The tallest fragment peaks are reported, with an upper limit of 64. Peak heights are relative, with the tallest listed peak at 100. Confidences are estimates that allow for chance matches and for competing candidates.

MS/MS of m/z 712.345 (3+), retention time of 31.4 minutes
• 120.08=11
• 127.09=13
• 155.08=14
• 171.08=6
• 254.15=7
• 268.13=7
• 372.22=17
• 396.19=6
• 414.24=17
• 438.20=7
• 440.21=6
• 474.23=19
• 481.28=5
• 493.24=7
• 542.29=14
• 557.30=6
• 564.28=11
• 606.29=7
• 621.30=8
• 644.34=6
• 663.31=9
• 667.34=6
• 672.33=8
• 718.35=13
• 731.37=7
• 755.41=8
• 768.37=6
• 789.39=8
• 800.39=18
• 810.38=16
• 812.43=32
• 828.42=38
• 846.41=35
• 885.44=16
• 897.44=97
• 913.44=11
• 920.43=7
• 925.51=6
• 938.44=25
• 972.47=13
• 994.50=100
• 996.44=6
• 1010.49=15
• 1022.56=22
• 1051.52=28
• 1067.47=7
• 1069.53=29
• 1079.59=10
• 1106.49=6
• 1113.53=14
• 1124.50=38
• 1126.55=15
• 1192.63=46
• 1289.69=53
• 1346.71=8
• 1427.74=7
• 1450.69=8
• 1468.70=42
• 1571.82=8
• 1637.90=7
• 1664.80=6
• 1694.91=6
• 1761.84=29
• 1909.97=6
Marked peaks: int. PGV at 254.15 | b5+ at 440.21 | y4+ at 474.23 | int. PGVVGA at 481.28 | y6+ at 644.34 | b8+ at 667.34 | y7+ at 731.37 | y8+ at 828.42 | y9+ at 885.44 | y10+ at 972.47 | y11-H2O+ at 1051.52 | y11+ at 1069.53 | y12+ at 1126.55 | y16-H2O+ at 1450.69 | y16+ at 1468.70
Ranked matches: {"GEPGVVGAP(ox)GTAGPSGPSGLP(ox)GER": 0.35, "another sequence or form": 0.65}

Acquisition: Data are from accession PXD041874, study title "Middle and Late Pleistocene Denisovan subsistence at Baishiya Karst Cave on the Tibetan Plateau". Recorded for this sample: material: bone; setting: modern reference specimen. Digest: trypsin. Instrument | Orbitrap Exploris 480.